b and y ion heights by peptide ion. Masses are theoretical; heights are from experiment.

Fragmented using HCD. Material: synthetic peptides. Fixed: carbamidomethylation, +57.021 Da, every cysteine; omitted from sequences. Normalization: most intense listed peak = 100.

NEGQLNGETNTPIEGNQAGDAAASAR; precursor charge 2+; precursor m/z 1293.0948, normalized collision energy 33
175.119 (38) (y1) / 244.093 (37) (b2) / 333.188 (34) (y3) / 404.225 (42) (y4) / 429.173 (26) (b4)
542.257 (28) (b5) / 546.299 (100) (y6) / 718.348 (42) (y8) / 789.385 (47) (y9) / 943.412 (32) (b9)
1088.508 (70) (y12) / 1217.551 (41) (y13) / 1427.687 (85) (y15) / 1528.735 (19) (y16)

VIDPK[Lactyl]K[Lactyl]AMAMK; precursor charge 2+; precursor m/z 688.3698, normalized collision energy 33
147.113 (72) (y1) / 213.160 (33) (b2) / 278.153 (12) (y2) / 328.187 (34) (b3) / 349.190 (10) (y3)
376.196 (6) (y6(2+)) / 480.231 (10) (y4) / 524.780 (100) (y8(2+)) / 551.268 (20) (y5) / 582.294 (20) (y9(2+))
751.384 (33) (y6) / 951.500 (12) (y7) / 1048.553 (92) (y8) / 1163.580 (50) (y9)

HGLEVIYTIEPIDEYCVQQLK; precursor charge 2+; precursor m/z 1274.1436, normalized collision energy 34
147.113 (85) (y1) / 260.197 (7) (y2) / 388.255 (12) (y3) / 516.314 (17) (y4) / 615.382 (27) (y5)
696.845 (4) (y11(2+)) / 775.413 (22) (y6) / 938.476 (16) (y7) / 1067.519 (21) (y8) / 1144.549 (11) (b19(2+))
1182.546 (18) (y9) / 1205.614 (10) (y20(2+)) / 1252.657 (100) (b11) / 1392.683 (50) (y11) / 1772.874 (7) (b15)

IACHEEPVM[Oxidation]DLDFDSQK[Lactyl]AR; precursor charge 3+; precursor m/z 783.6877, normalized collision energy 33
175.119 (37) (y1) / 185.128 (12) (b2) / 246.156 (12) (y2) / 446.272 (17) (y3) / 574.331 (9) (y4)
661.363 (70) (y5) / 776.390 (64) (y6) / 923.458 (71) (y7) / 1038.485 (100) (y8) / 1151.569 (14) (y9)
1266.596 (23) (y10)

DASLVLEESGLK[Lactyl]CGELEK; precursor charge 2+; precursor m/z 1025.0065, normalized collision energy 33
147.113 (47) (y1) / 187.071 (27) (b2) / 274.103 (100) (b3) / 387.187 (97) (b4) / 486.256 (49) (b5)
575.304 (53) (y5)

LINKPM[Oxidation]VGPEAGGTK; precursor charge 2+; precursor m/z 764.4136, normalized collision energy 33
147.113 (20) (y1) / 227.175 (33) (b2) / 341.218 (20) (b3) / 362.203 (22) (y4) / 530.261 (18) (y11(2+))
594.308 (19) (y12(2+)) / 651.330 (18) (y13(2+)) / 659.336 (17) (y7) / 716.357 (24) (y8) / 1059.514 (100) (y11)
1301.652 (15) (y13)

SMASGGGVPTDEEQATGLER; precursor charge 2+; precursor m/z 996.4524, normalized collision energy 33
175.119 (8) (y1) / 219.080 (8) (b2) / 290.117 (3) (b3) / 304.162 (2) (y2) / 377.149 (2) (b4)
474.267 (6) (y4) / 548.213 (3) (b7) / 646.352 (6) (y6) / 647.282 (3) (b8) / 673.315 (7) (y12(2+))
774.410 (4) (y7) / 903.453 (5) (y8) / 1032.496 (9) (y9) / 1147.523 (5) (y10) / 1248.570 (4) (y11)
1345.623 (100) (y12) / 1444.691 (3) (y13) / 1501.713 (4) (y14) / 1558.734 (5) (y15) / 1615.756 (3) (y16)